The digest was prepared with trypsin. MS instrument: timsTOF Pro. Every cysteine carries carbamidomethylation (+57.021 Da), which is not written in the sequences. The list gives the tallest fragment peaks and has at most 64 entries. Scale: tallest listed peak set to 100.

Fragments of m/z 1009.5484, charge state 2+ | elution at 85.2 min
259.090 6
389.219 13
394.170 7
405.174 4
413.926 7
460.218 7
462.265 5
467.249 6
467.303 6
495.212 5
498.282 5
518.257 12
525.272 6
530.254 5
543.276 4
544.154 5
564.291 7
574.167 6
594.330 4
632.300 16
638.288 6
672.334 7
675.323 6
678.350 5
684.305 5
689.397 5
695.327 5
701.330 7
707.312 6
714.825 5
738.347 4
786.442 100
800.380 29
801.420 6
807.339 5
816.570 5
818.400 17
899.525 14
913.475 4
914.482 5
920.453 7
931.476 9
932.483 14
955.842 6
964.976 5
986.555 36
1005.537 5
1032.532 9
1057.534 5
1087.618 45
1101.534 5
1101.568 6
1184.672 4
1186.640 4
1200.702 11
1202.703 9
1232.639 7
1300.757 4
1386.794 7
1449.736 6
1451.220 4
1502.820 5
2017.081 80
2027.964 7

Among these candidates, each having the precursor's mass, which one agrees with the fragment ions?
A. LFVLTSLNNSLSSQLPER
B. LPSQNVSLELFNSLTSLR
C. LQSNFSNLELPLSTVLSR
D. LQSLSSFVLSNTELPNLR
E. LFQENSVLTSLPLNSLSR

Pick E, LFQENSVLTSLPLNSLSR.

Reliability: secure, 99%
Fragment assignments: y7 (786.44) | y10 (1087.62) | y9 (986.56) | b7-H2O (800.38) | b7 (818.40) | b5 (632.30) | y8 (899.53) | b3 (389.22) | b4 (518.26) | y11 (1200.70) | b8 (931.48) | b9 (1032.53) | y13 (1386.79) | b11 (1232.64) | b6-H2O (701.33) | b10-H2O (1101.57) | y6 (689.40) | y4 (462.27) | b8-H2O iso1 (914.48) | b8-H2O (913.48) | internal-FQE (405.17)